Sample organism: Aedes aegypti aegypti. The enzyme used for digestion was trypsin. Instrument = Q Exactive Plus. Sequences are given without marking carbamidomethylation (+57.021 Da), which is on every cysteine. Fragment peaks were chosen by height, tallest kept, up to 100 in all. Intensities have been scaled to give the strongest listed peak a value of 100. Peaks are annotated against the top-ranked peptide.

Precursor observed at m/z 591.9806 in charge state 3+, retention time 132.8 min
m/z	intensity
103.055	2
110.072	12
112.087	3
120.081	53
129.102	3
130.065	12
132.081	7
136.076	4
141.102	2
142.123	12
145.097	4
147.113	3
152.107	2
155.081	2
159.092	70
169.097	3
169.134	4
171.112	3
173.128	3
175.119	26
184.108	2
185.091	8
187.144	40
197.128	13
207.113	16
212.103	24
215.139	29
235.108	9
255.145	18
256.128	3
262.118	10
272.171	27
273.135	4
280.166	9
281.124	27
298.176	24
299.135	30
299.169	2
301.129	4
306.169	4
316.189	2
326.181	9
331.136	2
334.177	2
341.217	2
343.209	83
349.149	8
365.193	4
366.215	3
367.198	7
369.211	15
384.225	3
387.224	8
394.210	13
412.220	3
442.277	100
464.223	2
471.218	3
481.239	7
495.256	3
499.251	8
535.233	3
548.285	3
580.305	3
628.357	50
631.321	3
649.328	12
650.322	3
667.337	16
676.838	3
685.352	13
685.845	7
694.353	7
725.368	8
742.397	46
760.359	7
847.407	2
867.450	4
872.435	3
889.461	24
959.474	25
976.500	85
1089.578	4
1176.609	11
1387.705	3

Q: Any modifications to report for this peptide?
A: No, there is none to report.

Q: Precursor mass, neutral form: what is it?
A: 1772.920 Da, obtained as 3 × (m/z − 1.00728).

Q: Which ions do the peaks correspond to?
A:
y1 +R: 175.119
y2 +P: 272.171
y3 +A: 343.209
y4 +V: 442.277
y5 +W: 628.357
y6 +N: 742.397
y7 +F: 889.461
y8 +S: 976.500
y9 +I: 1089.578
y10 +S: 1176.609
y12 +PN: 1387.705
y12(2+): 694.353
b2 +IT: 215.139
b3 +T: 316.189
b4 +A: 387.224
b7 +PNS: 685.352
y2-NH3: 255.145
y3-NH3: 326.181
y5-NH3(2+): 306.169
y6-NH3: 725.368
y7-NH3: 872.435
y8-NH3: 959.474
y12-NH3(2+): 685.845
b2-H2O: 197.128
b3-H2O: 298.176
b4-H2O: 369.211
b6-H2O: 580.305
b7-H2O: 667.337
b9-H2O: 867.450
a2: 187.144
int AP-CO: 141.102
int AP: 169.097
int VA: 171.112
int PN-CO: 184.108
int SF-CO: 207.113
int PN: 212.103
int SF: 235.108
int FN: 262.118
int NW-CO: 273.135
int PNS-H2O: 281.124
int PNS: 299.135
int NW: 301.129
int SFN: 349.149
int PNSI: 412.220
int PNSIS: 499.251
int SFNW: 535.233
imm(R-NH3): 112.087
imm(F): 120.081
imm(W): 159.092

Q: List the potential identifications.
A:
1. ITTAPNSISFNWVAPR - 99%

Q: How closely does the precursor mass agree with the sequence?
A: m/z (calc) = 591.9809; error = -0.6 ppm.

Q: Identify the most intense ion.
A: m/z 442.277 is labelled y4, which refers to the last 4 residues (VAPR), charge 1+.